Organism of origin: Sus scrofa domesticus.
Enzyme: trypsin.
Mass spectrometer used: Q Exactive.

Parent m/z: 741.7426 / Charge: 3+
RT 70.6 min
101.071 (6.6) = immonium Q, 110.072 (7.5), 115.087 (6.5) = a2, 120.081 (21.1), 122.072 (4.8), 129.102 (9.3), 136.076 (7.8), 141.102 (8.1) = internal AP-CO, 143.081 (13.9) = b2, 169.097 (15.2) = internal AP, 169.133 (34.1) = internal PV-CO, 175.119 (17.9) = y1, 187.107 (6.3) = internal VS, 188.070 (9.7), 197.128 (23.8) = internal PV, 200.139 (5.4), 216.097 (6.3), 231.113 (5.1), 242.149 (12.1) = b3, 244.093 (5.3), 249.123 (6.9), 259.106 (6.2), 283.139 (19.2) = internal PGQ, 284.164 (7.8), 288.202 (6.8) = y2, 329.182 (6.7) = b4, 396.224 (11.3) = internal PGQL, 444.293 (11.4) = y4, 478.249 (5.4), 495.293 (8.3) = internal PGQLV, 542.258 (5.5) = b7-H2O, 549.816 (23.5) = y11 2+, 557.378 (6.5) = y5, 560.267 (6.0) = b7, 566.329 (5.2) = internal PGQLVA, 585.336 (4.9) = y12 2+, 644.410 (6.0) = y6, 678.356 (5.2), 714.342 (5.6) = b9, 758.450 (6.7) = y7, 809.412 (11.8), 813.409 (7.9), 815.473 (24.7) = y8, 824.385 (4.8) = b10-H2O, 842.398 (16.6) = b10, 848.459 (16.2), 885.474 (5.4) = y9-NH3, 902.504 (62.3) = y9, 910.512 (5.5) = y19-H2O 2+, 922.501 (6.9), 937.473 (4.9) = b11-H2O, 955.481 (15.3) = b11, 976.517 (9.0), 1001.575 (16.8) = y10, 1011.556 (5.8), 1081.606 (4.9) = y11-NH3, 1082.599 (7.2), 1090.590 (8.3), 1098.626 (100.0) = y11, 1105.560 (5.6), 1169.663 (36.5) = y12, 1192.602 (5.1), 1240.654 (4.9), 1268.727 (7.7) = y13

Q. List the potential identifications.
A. AAVSGSSPGQLVAPVSGNSLGVLR
Reliability: 0.99

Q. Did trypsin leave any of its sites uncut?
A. There are none.

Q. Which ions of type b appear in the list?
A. b2, b3, b4, b7, b9, b10 and b11.

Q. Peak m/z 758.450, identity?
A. The signal at m/z 758.450 corresponds to y7, namely the last 7 residues (NSLGVLR), charge 1+.

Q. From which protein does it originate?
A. Syndecan binding protein 2 (SDCBP2, A0A4X1SKG7), residues 140 to 163; it is shared, with other genes numbering 4.